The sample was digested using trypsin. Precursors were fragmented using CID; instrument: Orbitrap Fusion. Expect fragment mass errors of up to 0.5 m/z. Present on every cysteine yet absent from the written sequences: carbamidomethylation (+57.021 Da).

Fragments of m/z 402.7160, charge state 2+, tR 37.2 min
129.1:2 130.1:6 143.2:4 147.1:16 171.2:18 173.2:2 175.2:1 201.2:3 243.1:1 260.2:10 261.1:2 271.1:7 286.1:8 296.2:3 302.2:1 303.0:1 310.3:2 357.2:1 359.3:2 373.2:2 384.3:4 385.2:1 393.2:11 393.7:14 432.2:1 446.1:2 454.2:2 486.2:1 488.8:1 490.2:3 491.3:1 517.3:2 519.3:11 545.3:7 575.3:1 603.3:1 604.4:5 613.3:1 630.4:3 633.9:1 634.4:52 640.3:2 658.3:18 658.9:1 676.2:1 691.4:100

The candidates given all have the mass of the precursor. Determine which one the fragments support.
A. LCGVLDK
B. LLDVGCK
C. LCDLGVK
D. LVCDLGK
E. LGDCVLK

Select E (LGDCVLK).

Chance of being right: 99%
Peak identities: y1-H2O = 129.1 | y1-NH3 = 130.1 | a2 = 143.2 | y1 = 147.1 | b2 = 171.2 | y2 = 260.2 | b3 = 286.1 | y3 = 359.3 | parent-H2O²⁺ = 393.7 | a5 = 517.3 | y4 = 519.3 | b5 = 545.3 | a6 = 630.4 | y5 = 634.4 | b6-H2O = 640.3 | b6 = 658.3 | y6 = 691.4